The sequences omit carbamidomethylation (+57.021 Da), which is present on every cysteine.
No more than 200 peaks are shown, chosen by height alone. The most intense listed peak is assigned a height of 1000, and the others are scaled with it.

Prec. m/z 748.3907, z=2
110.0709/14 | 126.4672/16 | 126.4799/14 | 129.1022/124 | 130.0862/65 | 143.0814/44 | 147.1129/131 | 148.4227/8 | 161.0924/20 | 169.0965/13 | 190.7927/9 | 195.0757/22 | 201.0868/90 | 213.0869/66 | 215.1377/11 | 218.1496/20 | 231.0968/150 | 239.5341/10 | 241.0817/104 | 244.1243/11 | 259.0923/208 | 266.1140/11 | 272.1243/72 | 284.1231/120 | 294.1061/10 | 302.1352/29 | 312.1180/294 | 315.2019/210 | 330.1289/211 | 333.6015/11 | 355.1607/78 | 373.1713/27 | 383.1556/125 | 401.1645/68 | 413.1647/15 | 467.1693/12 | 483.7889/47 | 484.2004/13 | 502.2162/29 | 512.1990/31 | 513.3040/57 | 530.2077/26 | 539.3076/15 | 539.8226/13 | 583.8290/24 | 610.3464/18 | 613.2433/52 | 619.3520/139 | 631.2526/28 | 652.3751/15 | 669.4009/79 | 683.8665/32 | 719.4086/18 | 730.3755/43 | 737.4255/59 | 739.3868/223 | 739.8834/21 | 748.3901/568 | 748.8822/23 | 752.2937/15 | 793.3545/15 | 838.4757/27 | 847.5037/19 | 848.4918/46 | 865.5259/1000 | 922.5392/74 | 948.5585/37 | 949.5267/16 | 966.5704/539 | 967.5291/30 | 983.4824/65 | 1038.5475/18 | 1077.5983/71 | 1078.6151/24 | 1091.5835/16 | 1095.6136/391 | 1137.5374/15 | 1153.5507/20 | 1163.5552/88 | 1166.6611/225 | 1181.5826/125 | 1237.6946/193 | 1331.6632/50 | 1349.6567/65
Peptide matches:
1) EEAAETPVRPTPAK, 0.99
Modifications: none
Elemental formula: C64H106N18O23
Theoretical neutral mass: 1494.7678 Da
Error: -0.7 ppm
Protein's organism: Sordaria macrospora
Fragment assignments: y8+ at 865.5259, p++ at 748.3901, y9+ at 966.5704, y10+ at 1095.6136, b3-H2O+ at 312.1180, y11+ at 1166.6611, p-H2O++ at 739.3868, b3+ at 330.1289, y3+ at 315.2019, b2+ at 259.0923, y12+ at 1237.6946, a2+ at 231.0968, y12++ at 619.3520, y1+ at 147.1129, b11+ at 1181.5826, b4-H2O+ at 383.1556, y1-H2O+ at 129.1022, b2-H2O+ at 241.0817, int. EA at 201.0868, b11-H2O+ at 1163.5552, y6+ at 669.4009, int. EAA at 272.1243, y10-H2O+ at 1077.5983, b4+ at 401.1645, b9+ at 983.4824, y1-NH3+ at 130.0862, b13+ at 1349.6567, y5+ at 513.3040, b6-H2O+ at 613.2433, b13-H2O+ at 1331.6632, y9++ at 483.7889, y8-NH3+ at 848.4918, int. AA at 143.0814, y9-H2O+ at 948.5585, y13++ at 683.8665, b5-H2O+ at 512.1990, a3+ at 302.1352, a5+ at 502.2162, b6+ at 631.2526, a4+ at 373.1713, b5+ at 530.2077, y11++ at 583.8290, p-H2O++ iso1 at 739.8834, y2+ at 218.1496, y8-H2O+ at 847.5037, y12-H2O++ at 610.3464, y10-H2O++ at 539.3076, y6-NH3+ at 652.3751, int. PA at 169.0965

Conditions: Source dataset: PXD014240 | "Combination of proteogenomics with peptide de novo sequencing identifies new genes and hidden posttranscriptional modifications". Taxon: Sordaria macrospora. Conditions of this sample: strain: R19027 (wild type); genotype: wild type; genome: PRJNA391581; material: mycelium; time: 7 days; medium: BMM liquid medium; method: trypsin digestion, pH 8. The sample was digested using trypsin.